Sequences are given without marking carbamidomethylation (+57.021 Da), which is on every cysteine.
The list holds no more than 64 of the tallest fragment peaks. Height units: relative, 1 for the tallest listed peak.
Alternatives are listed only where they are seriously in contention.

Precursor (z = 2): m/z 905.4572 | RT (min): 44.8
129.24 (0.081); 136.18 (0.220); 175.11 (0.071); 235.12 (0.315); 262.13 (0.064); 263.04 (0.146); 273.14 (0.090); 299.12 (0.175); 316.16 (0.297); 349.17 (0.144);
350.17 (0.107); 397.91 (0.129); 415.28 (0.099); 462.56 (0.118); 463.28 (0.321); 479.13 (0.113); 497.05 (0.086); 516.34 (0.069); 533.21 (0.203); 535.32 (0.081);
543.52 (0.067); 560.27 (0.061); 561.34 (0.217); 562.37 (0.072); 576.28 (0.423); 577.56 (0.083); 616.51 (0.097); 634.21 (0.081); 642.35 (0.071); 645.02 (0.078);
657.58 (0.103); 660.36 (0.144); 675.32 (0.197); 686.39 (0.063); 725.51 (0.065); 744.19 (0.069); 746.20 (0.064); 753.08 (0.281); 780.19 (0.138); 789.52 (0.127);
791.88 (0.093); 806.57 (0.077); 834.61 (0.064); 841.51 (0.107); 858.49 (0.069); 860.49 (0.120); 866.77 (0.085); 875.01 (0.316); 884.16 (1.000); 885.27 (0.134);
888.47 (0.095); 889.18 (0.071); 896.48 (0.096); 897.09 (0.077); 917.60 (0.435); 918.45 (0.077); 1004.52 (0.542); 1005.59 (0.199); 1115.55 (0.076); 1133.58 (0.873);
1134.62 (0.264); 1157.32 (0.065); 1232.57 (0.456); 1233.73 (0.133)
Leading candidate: VYSGK(carb)VESGANVINSSR [0.75]; (carb)-VYSGKVESGANVINSSR [0.15]
Positional isomers that this scan does not fully resolve.
Taxon: Methylorubrum extorquens
Assigned peaks (top candidate):
129.24 (0.081) "?"; 136.18 (0.220) "imm. Y"; 175.11 (0.071) "y1"; 235.12 (0.315) "a2"; 262.13 (0.064) "y2"; 263.04 (0.146) "b2"; 273.14 (0.090) "?"; 299.12 (0.175) "?"; 316.16 (0.297) "?"; 349.17 (0.144) "y3";
350.17 (0.107) "b3"; 397.91 (0.129) "?"; 415.28 (0.099) "?"; 462.56 (0.118) "?"; 463.28 (0.321) "y4"; 479.13 (0.113) "?"; 497.05 (0.086) "?"; 516.34 (0.069) "?"; 533.21 (0.203) "?"; 535.32 (0.081) "?";
543.52 (0.067) "?"; 560.27 (0.061) "b5-H2O"; 561.34 (0.217) "b5-NH3"; 562.37 (0.072) "b5-NH3 13C"; 576.28 (0.423) "y5"; 577.56 (0.083) "?"; 616.51 (0.097) "?"; 634.21 (0.081) "?"; 642.35 (0.071) "?"; 645.02 (0.078) "?";
657.58 (0.103) "?"; 660.36 (0.144) "b6-NH3"; 675.32 (0.197) "y6"; 686.39 (0.063) "?"; 725.51 (0.065) "?"; 744.19 (0.069) "?"; 746.20 (0.064) "?"; 753.08 (0.281) "?"; 780.19 (0.138) "?"; 789.52 (0.127) "y7 or b7-NH3";
791.88 (0.093) "?"; 806.57 (0.077) "b7"; 834.61 (0.064) "?"; 841.51 (0.107) "?"; 858.49 (0.069) "?"; 860.49 (0.120) "y8"; 866.77 (0.085) "?"; 875.01 (0.316) "?"; 884.16 (1.000) "?"; 885.27 (0.134) "?";
888.47 (0.095) "?"; 889.18 (0.071) "?"; 896.48 (0.096) "p-H2O 2+"; 897.09 (0.077) "?"; 917.60 (0.435) "y9"; 918.45 (0.077) "y9 13C"; 1004.52 (0.542) "y10"; 1005.59 (0.199) "y10 13C"; 1115.55 (0.076) "y11-H2O"; 1133.58 (0.873) "y11";
1134.62 (0.264) "y11 13C"; 1157.32 (0.065) "?"; 1232.57 (0.456) "y12"; 1233.73 (0.133) "y12 13C"

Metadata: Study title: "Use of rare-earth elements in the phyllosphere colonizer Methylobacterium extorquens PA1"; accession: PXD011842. The sample analysed here came from Methylorubrum extorquens PA1. Experimental condition: strain: PA1; material: bacterial cells. Digestion of the proteins employed trypsin. Mass spectrometer: Orbitrap Fusion. Fragmentation method: HCD. Fragment masses are of low resolution, good to about 0.5 m/z.